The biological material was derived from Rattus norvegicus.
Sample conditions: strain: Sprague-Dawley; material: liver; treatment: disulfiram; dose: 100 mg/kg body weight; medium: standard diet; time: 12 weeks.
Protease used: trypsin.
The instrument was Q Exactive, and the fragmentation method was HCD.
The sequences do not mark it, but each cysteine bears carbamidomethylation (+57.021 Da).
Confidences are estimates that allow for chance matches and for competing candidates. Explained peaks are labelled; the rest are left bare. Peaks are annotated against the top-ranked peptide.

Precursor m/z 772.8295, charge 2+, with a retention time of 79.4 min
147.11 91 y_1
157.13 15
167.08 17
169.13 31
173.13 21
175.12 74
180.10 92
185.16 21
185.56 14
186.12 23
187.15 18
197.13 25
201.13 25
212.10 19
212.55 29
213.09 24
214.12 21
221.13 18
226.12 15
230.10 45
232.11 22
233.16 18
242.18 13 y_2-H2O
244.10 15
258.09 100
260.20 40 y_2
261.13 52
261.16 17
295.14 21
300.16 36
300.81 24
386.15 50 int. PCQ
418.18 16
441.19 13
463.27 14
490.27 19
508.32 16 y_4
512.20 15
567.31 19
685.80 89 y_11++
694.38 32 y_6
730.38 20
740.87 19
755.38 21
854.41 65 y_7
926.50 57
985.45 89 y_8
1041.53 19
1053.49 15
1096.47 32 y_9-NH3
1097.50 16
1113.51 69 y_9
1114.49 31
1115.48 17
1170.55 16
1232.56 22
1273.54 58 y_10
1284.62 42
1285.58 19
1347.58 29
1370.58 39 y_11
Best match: SSPCQMCGETFLK
Confidence: 99%
Modified residues: only the fixed ones; Elemental formula: C63H101N17O22S3; Precursor mass error: -1.6 ppm; Share of listed intensity explained: 35%; Taxon: Rattus norvegicus; Observed mass: 1543.644 Da; Order not fixed by the main ion series: G8-E9, T10-F11